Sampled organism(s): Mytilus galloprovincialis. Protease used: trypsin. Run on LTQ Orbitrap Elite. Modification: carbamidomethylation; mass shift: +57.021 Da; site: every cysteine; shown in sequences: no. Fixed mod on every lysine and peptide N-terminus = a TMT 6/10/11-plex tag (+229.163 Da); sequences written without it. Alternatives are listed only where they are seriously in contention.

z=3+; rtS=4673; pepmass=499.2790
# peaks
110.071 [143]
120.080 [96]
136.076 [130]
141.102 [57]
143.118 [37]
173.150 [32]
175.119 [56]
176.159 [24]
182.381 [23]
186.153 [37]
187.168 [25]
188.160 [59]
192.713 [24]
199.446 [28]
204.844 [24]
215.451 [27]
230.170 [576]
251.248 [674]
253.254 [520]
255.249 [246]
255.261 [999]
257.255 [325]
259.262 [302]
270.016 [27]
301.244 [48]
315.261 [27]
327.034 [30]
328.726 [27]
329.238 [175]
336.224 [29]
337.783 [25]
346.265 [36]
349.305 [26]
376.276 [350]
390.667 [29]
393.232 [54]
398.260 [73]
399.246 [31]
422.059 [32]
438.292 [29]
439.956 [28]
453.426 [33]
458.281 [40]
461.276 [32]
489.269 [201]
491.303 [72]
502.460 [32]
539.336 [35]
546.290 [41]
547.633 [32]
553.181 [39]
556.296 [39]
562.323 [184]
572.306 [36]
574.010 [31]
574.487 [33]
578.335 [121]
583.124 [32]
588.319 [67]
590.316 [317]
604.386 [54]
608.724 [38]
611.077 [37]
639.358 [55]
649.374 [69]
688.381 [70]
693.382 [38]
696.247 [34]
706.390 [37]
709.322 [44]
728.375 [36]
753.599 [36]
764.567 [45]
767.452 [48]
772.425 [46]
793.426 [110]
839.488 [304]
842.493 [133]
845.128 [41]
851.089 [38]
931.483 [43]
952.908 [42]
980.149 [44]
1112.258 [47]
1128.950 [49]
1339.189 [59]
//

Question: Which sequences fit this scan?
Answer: VCTISGASDK [99%]

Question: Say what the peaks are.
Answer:
tag ion 230.170
y1 376.276
b3 590.316
b2 489.269
a3 562.323
b1 329.238
y3 578.335
y6 793.426
y2 491.303
y5-H2O 688.381
y4 649.374
a1 301.244
b5-H2O 772.425
y5 706.390
b3-H2O 572.306
a2 461.276

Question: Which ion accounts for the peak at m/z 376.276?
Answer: The annotation at m/z 376.276 is y1, which stands for the last residue (K), charge 1+.

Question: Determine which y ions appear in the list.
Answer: y1, y2, y3, y4, y5 and y6.